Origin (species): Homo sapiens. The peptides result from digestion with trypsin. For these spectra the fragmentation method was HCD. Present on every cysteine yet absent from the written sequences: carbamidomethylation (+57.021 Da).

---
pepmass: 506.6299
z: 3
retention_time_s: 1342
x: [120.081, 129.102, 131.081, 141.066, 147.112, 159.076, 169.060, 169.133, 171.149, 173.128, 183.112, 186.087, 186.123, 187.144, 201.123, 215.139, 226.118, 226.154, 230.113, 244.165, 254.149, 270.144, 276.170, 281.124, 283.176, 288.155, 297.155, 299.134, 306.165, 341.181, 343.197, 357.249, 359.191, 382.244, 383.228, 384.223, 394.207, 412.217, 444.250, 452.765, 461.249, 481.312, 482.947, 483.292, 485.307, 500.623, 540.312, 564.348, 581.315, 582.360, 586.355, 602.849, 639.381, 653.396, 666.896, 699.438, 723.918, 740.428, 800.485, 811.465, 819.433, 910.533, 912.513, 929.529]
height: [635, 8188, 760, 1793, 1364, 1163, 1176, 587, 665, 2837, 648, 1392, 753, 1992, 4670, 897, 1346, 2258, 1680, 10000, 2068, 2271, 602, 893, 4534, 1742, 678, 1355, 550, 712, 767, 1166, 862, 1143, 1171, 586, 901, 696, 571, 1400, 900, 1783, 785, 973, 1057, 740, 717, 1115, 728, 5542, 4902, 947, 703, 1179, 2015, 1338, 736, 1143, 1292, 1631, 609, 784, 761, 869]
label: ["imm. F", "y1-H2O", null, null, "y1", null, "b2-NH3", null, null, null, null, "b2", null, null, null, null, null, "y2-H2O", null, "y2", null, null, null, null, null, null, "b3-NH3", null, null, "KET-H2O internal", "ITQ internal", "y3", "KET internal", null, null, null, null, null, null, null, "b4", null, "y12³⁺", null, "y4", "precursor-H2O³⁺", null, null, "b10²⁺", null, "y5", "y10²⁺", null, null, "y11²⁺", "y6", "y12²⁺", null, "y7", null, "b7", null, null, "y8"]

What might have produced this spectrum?
ANKFKETITQIPK
Reliability: almost certain, 99%